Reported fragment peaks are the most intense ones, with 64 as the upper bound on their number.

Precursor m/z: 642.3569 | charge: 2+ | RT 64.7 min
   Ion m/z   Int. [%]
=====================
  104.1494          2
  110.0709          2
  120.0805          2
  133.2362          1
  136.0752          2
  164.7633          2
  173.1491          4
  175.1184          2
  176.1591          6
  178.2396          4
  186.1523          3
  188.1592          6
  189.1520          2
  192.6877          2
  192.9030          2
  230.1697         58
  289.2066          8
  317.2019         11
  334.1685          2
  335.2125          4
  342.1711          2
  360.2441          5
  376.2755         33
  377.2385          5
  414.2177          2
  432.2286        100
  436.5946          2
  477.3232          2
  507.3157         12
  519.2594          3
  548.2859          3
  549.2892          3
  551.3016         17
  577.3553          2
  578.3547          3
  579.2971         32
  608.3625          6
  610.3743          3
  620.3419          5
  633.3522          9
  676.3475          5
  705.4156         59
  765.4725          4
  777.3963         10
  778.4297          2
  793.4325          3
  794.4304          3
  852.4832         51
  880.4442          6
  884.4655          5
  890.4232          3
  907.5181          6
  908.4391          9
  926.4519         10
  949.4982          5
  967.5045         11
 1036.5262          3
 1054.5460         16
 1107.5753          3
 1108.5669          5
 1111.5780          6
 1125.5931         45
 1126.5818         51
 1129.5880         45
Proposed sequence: [TMT6plex]-SDFPTMK[TMT6plex]
Probability: 99%
Lower-ranked matches: none found
PTMs: a TMT 6/10/11-plex tag on the N-terminus and a TMT 6/10/11-plex tag on K7 | Calculated monoisotopic mass: 1282.6997 Da | Intensity explained: 61% | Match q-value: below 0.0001 | Species: Felis catus | Measured neutral mass: 1282.699 Da
Peak assignments: 120.0805 immonium F; 230.1697 cleaved tag; 289.2066 a(1); 317.2019 b(1); 376.2755 y(1); 414.2177 b(2)-18; 432.2286 b(2); 507.3157 y(2); 551.3016 a(3); 579.2971 b(3); 608.3625 y(3); 633.3522 precursor-18(2+); 676.3475 b(4); 705.4156 y(4); 777.3963 b(5); 852.4832 y(5); 880.4442 a(6); 890.4232 b(6)-18; 908.4391 b(6); 949.4982 y(6)-18; 967.5045 y(6)

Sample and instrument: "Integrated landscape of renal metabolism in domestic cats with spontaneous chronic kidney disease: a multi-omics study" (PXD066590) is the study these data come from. Sample from Felis catus. Experimental condition: material: kidney cortex. Digestion enzyme: trypsin. The spectra were recorded on Orbitrap Fusion Lumos.